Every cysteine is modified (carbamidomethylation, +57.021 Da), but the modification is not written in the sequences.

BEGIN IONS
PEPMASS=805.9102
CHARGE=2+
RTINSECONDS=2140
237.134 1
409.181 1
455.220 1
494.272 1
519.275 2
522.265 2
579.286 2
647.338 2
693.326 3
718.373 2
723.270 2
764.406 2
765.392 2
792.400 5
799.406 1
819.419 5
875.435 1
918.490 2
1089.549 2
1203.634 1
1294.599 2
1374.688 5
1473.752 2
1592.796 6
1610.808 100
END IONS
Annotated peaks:
y5 519.275
y7 +GA 647.338
y8 +A 718.373
y9 +T 819.419
y10 +V 918.490
y12 +GN 1089.549
y15 +GDL 1374.688
y16 +V 1473.752
b2 +HV 237.134
b4 +GD 409.181
b5 +L 522.265
b6 +G 579.286
b7 +N 693.326
b8 +V 792.400
b14 1294.599
b9-H2O 875.435
a5 494.272
a8 764.406
prec 1610.808
Assignment: HVGDLGNVTAGADSVAK (0.99)
Modified residues: none | Elemental formula: C67H111N21O25 | Theoretical neutral mass: 1609.8060 Da | Intensity explained: 92% | Backbone bonds with an ion: 11 of 16 | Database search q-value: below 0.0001 | Measured neutral mass: 1609.806 Da | Order not shown by the fragments: G3-D4, G11-A12, D13-S14, V15-K17

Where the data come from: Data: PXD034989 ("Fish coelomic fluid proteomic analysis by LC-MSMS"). Enzymatic digestion was performed using trypsin. The instrument was timsTOF Pro.